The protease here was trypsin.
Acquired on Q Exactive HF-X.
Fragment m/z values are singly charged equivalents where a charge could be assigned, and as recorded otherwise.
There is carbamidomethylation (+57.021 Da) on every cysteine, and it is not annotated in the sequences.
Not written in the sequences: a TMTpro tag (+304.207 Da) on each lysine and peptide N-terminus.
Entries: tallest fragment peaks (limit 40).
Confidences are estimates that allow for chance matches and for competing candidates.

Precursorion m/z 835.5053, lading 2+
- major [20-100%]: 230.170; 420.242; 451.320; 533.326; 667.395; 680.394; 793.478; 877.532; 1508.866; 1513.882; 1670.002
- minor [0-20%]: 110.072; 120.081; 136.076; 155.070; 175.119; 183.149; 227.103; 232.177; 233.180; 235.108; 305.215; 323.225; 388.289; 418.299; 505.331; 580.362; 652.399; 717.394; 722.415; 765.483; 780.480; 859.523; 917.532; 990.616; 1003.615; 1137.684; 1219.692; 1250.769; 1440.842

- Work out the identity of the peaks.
  y1 +K (451.320), y2 +E (580.362), y3 +S (667.395), y4 +L (780.480), y5 +P (877.532), y6 +L (990.616), y7 +F (1137.684), y8 +I (1250.769), b1 +D (420.242), b2 +I (533.326), b3 +F (680.394), b4 +L (793.478), b6 +PL (1003.615), b8 +SE (1219.692), y5-H2O (859.523), a2 (505.331), a3 (652.399), a4 (765.483), precursor (1670.002), immonium F (120.081), tag ion (305.215)

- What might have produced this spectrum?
  DIFLPLSEK [0.99]

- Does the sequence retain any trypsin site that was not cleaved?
  Missed sites: 0.

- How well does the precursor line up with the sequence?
  The expected m/z is 835.5047, making the error +0.8 ppm.